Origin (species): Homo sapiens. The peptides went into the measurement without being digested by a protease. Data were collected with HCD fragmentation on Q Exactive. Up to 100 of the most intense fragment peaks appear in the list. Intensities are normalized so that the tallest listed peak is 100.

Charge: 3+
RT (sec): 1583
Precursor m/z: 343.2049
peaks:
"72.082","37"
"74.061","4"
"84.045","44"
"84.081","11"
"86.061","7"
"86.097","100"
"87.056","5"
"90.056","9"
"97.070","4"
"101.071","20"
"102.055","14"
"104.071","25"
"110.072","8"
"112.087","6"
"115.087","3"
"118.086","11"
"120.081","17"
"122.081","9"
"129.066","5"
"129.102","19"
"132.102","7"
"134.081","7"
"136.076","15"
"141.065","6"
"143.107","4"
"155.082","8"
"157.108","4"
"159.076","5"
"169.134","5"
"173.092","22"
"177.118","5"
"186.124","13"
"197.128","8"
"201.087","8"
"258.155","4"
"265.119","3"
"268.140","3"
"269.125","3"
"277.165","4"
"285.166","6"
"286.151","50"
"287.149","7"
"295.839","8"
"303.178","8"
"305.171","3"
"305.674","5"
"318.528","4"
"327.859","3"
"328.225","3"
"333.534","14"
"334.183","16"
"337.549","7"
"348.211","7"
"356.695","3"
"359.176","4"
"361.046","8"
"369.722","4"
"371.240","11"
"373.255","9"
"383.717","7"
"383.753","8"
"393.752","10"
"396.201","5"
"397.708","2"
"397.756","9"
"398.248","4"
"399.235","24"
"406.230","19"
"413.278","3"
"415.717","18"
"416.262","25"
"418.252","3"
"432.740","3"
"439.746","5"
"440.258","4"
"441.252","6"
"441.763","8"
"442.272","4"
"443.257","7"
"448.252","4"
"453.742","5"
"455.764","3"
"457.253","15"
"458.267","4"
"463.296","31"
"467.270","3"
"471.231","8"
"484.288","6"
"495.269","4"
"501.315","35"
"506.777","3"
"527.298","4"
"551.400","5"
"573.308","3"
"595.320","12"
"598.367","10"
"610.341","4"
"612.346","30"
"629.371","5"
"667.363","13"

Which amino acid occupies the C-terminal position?
V, that is, valine.

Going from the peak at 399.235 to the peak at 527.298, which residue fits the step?
The difference is 128.063, which corresponds to glutamine (Q), residue mass 128.059.

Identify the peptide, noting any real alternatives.
* REIQQRVV (99%)

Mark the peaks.
  72.082 imm V
  84.045 imm E-H2O
  86.097 imm L/I
  101.071 imm Q
  102.055 imm E
  112.087 imm R-NH3
  118.086 y1
  258.155 a2
  268.140 b2-H2O
  269.125 b2-NH3
  286.151 b2
  371.240 a3
  373.255 y3
  399.235 b3
  406.230 b6^2
  455.764 b7^2
  484.288 y4-NH3
  501.315 y4
  527.298 b4
  612.346 y5-NH3
  629.371 y5

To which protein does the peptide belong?
Transmembrane protein 161A (TMEM161A, Q9NX61), residues 358 to 365.

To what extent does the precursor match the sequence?
-0.5 ppm, based on a calculated m/z of 343.2051.